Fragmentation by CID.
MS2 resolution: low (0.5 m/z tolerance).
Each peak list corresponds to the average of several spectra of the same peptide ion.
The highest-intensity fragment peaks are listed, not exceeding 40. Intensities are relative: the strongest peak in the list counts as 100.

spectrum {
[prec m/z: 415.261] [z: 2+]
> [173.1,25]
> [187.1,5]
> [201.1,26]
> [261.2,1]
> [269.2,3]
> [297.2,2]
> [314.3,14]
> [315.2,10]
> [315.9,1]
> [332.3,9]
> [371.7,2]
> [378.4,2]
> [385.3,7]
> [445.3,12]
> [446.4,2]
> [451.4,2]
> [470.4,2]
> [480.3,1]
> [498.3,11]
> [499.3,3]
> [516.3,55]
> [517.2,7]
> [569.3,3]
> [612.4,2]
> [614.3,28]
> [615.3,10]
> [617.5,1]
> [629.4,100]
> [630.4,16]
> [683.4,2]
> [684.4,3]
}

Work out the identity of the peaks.
629.4 is y6, 516.3 is y5, 201.1 is b2, 173.1 is a2, 630.4 is y6 M+1, 314.3 is b3, 445.3 is y4, 498.3 is b5, 332.3 is y3, 385.3 is b4, 517.2 is y5 M+1, 569.3 is b6, 612.4 is y6-NH3, 446.4 is y4 M+1, 470.4 is a5, 683.4 is b7, 261.2 is y2, 480.3 is b5-H2O

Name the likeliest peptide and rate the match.
SLIALANK (confidence 0.99)

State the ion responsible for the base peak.
It is y6 at m/z 629.4: the last 6 residues (IALANK), charge 1+.